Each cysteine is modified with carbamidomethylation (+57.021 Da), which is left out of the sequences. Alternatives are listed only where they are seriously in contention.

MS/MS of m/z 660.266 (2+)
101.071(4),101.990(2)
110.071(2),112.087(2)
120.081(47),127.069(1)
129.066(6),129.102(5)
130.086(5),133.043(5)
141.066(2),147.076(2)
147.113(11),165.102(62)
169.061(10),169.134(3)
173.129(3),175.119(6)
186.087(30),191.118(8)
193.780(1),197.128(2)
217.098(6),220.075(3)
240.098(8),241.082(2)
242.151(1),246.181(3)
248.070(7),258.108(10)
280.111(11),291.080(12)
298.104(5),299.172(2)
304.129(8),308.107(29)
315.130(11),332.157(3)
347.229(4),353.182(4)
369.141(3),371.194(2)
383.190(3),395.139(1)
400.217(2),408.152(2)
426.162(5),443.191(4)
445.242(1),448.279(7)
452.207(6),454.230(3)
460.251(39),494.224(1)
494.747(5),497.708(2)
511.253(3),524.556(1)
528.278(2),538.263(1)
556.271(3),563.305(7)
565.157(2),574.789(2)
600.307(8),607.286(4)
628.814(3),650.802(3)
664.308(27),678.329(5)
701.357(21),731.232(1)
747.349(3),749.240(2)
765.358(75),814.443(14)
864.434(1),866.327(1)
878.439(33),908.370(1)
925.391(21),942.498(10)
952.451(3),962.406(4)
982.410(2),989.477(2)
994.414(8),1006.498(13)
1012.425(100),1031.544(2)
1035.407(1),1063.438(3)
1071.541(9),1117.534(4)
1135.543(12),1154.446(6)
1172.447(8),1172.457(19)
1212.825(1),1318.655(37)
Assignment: FCSCSDDTTVK (99%)
Modified residues: only the fixed ones
Molecular formula: C52H82N14O22S2
Calculated mass: 1318.5170 Da
Matched intensity: 41%
Bond coverage: 10 of 10
Ions assigned:
y1 147.11
y2 246.18
y3 347.23
y4 448.28
y5 563.31
y6 678.33
y7 765.36
y7++ 383.19
y8 925.39
y9 1012.43
y10 1172.46
b2 308.11
b3 395.14
y1-H2O 129.10
y1-NH3 130.09
y7-H2O 747.35
y8-NH3 908.37
y9-H2O 994.41
y9-H2O++ 497.71
y10-H2O 1154.45
a2 280.11
F immonium 120.08
C(cam) immonium 133.04

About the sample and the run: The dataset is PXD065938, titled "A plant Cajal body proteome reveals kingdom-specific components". The biological source of the sample is Nicotiana benthamiana. Sample conditions: material: leaf nuclear fractions and isolated Cajal bodies; extract: fluorescence-activated sorted nuclei and particles, crosslink reversed; method: label-free, Orbitrap Exploris 480, top20 HCD; pooled peak list. Proteins were digested with trypsin. The software merged each recognised isotope cluster into one peak at charge 1.